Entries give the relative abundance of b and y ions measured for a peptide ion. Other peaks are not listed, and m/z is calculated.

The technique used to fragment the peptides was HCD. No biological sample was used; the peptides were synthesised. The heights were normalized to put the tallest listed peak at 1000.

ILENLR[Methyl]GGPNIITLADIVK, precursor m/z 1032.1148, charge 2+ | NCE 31
596.346 Th, 1000 [b11^2+]
703.412 Th, 810 [b13^2+]
1304.769 Th, 550 [b12]
539.804 Th, 510 [b10^2+]
1191.684 Th, 500 [b11]
246.181 Th, 490 [y2]
852.986 Th, 480 [b16^2+]
1704.964 Th, 380 [b16]
652.888 Th, 330 [b12^2+]
795.472 Th, 330 [b15^2+]
147.113 Th, 310 [y1]
359.265 Th, 300 [y3]
759.461 Th, 280 [y7]
474.292 Th, 240 [y4]
545.329 Th, 240 [y5]
1078.600 Th, 240 [b10]
854.509 Th, 120 [y16^2+]
1405.816 Th, 110 [b13]
658.413 Th, 100 [y6]
872.545 Th, 100 [y8]
1518.900 Th, 90 [b14]
753.462 Th, 80 [b6]

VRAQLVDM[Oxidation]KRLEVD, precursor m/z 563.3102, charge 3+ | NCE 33
568.357 Th, 1000 [b5]
782.452 Th, 811 [b7]
728.409 Th, 703 [b12^2+]
455.272 Th, 622 [b4]
453.739 Th, 459 [y7^2+]
134.045 Th, 324 [y1]
233.113 Th, 216 [y2]
667.425 Th, 216 [b6]
1021.498 Th, 216 [y8]
284.682 Th, 162 [b5^2+]
631.341 Th, 162 [y5]
777.943 Th, 162 [b13^2+]
759.436 Th, 135 [y6]
511.253 Th, 108 [y8^2+]
228.140 Th, 81 [b4^2+]
334.216 Th, 81 [b6^2+]
607.345 Th, 81 [b10^2+]
256.177 Th, 54 [b2]
391.730 Th, 54 [b7^2+]
663.887 Th, 54 [b11^2+]
716.877 Th, 54 [y12^2+]
906.471 Th, 54 [y7]
560.787 Th, 27 [y9^2+]

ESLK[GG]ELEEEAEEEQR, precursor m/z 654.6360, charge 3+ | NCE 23
761.342 Th, 1000 [y6]
690.305 Th, 960 [y5]
561.263 Th, 710 [y4]
890.385 Th, 390 [y7]
432.220 Th, 340 [y3]
1019.428 Th, 330 [y8]
816.871 Th, 240 [y12^2+]
381.175 Th, 210 [y6^2+]
601.283 Th, 210 [b9^2+]
873.413 Th, 210 [y13^2+]
943.473 Th, 200 [b7]
303.178 Th, 170 [y2]
636.801 Th, 160 [b10^2+]
701.323 Th, 150 [b11^2+]
510.217 Th, 130 [y8^2+]
814.430 Th, 130 [b6]
1072.516 Th, 130 [b8]
175.119 Th, 120 [y1]
1201.558 Th, 100 [b9]
217.082 Th, 90 [b2]
345.656 Th, 90 [y5^2+]
536.761 Th, 90 [b8^2+]
574.739 Th, 90 [y9^2+]
631.281 Th, 90 [y10^2+]
1148.470 Th, 90 [y9]
445.696 Th, 80 [y7^2+]
572.304 Th, 80 [b4]
695.802 Th, 70 [y11^2+]
472.240 Th, 60 [b7^2+]
830.365 Th, 60 [b13^2+]
916.929 Th, 60 [y14^2+]
765.844 Th, 40 [b12^2+]
1272.595 Th, 40 [b10]
281.135 Th, 20 [y4^2+]
330.166 Th, 20 [b3]
894.395 Th, 20 [b14^2+]